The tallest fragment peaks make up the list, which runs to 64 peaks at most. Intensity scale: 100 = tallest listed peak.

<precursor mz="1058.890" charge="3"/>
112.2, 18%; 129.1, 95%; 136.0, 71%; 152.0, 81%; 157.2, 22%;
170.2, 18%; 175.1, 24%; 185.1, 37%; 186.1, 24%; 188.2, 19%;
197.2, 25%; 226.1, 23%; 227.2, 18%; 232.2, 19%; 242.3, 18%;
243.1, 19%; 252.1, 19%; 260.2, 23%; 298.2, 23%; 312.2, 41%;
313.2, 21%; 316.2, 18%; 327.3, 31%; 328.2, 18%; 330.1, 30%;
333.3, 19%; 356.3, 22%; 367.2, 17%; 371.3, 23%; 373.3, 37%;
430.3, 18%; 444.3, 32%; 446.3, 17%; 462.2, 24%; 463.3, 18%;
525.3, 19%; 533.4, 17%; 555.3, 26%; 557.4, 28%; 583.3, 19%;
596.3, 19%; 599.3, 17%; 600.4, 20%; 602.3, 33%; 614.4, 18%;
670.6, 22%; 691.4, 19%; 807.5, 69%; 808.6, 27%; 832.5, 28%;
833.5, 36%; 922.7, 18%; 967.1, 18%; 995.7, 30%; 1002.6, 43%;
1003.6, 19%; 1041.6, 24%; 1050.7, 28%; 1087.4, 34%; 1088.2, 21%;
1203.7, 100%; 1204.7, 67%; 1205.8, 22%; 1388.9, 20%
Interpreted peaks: 175.1 is y1 +R, 373.3 is y3 +PT, 444.3 is y4 +A, 557.4 is y5 +L, 807.5 is y7 +HL, 1203.7 is y11, 602.3 is y11(2+), 1388.9 is y13 +GK, 1087.4 is y20(2+), 242.3 is b2 +KI, 1002.6 is b9, 614.4 is b11(2+) +PQ, 157.2 is y1-H2O, 327.3 is a3, 670.6 is y6 or b6, 922.7 is b17(2+) or y8, 808.6 is y7 13C, 1003.6 is b9 13C, 1204.7 is y11 13C
What it could be:
#1 KILEVSGC[Carbamidomethyl]DPQTTELDGKPLADHLLAPTR (near certain)
Modifications: carbamidomethylation on C8; Elemental formula: C137H228N38O46S; Intensity explained: 36%; Backbone bonds with an ion: 10 of 28; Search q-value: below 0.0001; Taxon: Escherichia coli

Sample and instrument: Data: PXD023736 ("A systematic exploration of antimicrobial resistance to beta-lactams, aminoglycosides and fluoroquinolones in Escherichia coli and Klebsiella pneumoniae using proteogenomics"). organism=Escherichia coli. Sample details: material: cell pellet; medium: Mueller-Hinton II broth; time: overnight culture. Cleaved with trypsin. The instrument was Orbitrap Fusion Lumos, and the fragmentation method was HCD. Expect fragment mass errors of up to 0.5 m/z.